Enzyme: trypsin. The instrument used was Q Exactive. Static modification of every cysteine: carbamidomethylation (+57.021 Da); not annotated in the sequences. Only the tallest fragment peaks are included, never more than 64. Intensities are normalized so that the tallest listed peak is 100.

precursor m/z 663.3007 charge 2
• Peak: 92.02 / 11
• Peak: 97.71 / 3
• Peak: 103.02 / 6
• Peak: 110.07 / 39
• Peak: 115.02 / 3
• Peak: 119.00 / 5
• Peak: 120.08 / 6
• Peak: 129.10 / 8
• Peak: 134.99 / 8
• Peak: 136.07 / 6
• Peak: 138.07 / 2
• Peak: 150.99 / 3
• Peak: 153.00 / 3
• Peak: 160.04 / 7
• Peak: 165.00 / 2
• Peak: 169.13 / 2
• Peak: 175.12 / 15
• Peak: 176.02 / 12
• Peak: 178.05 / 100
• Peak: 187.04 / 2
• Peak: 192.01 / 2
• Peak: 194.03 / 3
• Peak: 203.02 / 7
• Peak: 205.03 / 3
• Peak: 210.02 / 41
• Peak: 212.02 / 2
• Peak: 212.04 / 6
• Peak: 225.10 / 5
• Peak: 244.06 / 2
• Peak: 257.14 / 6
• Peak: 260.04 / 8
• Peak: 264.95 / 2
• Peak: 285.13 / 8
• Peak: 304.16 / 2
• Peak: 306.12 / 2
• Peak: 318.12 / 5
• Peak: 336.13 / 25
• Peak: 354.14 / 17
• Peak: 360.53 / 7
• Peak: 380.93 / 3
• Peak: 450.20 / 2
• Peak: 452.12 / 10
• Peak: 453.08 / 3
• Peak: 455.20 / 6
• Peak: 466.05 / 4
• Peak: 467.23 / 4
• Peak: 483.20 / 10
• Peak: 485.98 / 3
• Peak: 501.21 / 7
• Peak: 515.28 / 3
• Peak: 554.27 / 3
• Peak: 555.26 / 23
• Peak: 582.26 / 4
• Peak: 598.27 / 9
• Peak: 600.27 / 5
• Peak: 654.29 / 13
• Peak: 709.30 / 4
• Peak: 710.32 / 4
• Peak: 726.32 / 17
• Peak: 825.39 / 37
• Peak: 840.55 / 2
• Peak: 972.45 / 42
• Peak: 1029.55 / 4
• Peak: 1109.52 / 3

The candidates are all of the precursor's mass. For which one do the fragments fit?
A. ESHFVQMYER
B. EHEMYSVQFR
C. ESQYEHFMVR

Best fit: A
Number of matched b and y ions: 12 for A, 1 for B and 3 for C.

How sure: 99%
Assignments: 175.12 [y1], 304.16 [y2], 467.23 [y3], 598.27 [y4], 726.32 [y5], 825.39 [y6], 972.45 [y7], 1109.52 [y8], 555.26 [y8(2+)], 354.14 [b3], 501.21 [b4], 600.27 [b5], 450.20 [y3-NH3], 709.30 [y5-NH3], 336.13 [b3-H2O], 483.20 [b4-H2O], 582.26 [b5-H2O], 710.32 [b6-H2O], 654.29 [precursor-H2O(2+)], 225.10 [internal SH], 257.14 [internal HF-CO], 285.13 [internal HF], 110.07 [imm H], 120.08 [imm F], 136.07 [imm Y]